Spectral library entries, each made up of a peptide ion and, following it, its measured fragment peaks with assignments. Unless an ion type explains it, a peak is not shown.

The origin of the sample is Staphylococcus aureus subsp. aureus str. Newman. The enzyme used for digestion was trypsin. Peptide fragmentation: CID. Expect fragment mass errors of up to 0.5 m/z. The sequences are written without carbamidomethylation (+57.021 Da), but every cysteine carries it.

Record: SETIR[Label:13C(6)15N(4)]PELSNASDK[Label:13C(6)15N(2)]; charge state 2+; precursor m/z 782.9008
[270.10 103] = y2
[318.17 59] = b3
[357.16 171] = y3
[410.29 61] = y4-H2O
[428.32 81] = y4
[542.39 111] = y5
[597.28 370] = b5
[598.18 55] = b5 M+1
[604.94 158] = b11++
[624.57 79] = y11++
[629.31 213] = y6
[666.48 83] = a6
[674.85 966] = y12++
[724.44 74] = y7-H2O
[742.36 230] = y7
[743.36 78] = y7 M+1
[773.98 1000] = parent-H2O++
[795.44 49] = a7
[823.45 452] = b7
[824.55 108] = b7 M+1
[936.52 437] = b8
[937.65 100] = b8 M+1
[968.57 650] = y9
[969.54 173] = y9 M+1
[1005.60 52] = b9-H2O
[1023.63 201] = b9
[1024.70 60] = b9 M+1
[1109.69 62] = a10
[1116.69 52] = y10-H2O
[1119.63 52] = b10-H2O
[1137.73 320] = b10
[1138.74 105] = b10 M+1
[1208.72 456] = b11
[1209.67 259] = b11 M+1
[1295.80 301] = b12
[1296.72 124] = b12 M+1
[1393.75 88] = b13-NH3
[1410.76 638] = b13
[1411.80 262] = b13 M+1
Match confidence: almost certain

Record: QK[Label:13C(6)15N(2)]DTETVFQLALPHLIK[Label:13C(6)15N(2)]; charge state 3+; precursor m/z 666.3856
[543.44 119] = b9++
[591.12 472] = b10-H2O++
[594.38 194] = y10++
[615.45 1000] = y5
[694.41 149] = y12++ or b6-NH3
[728.56 491] = y6
[782.50 169] = y7-NH3 or a7
[799.51 869] = y7
[809.42 155] = y14++ or b14++
[866.94 422] = y15++
[912.80 731] = y8
[913.63 283] = y8 M+1
[922.18 257] = b16++
[1040.76 162] = y9
Match confidence: almost certain

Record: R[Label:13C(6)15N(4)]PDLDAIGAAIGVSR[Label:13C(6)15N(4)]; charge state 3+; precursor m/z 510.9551
[371.30 166] = y3
[428.11 607] = y4
[460.55 794] = b9++
[475.30 171] = b4-NH3
[492.29 623] = b4
[495.69 1000] = b10++
[541.42 232] = y5
[552.28 638] = b11++
[580.88 289] = b12++
[634.74 427] = y13++
[990.61 154] = b10
Match confidence: almost certain